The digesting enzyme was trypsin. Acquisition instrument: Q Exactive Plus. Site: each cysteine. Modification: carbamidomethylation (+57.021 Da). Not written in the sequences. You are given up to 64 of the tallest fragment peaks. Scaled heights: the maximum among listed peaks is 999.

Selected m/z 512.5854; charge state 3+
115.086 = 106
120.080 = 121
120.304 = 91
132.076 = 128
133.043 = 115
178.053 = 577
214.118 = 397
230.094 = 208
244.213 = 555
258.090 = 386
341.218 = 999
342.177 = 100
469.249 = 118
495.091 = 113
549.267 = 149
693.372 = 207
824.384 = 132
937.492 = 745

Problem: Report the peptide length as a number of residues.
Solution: 13 residues long.

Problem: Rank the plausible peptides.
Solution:
#1 VNQPCPFSQHPPK | high

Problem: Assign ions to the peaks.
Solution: y3 = 341.218 | y8 = 937.492 | b2 = 214.118 | int. PC = 258.090 | int. PC-CO = 230.094 | y6 = 693.372 | y9++ = 549.267 | imm. F = 120.080 | y8++ = 469.249 | imm. C(cam) = 133.043 | b3 = 342.177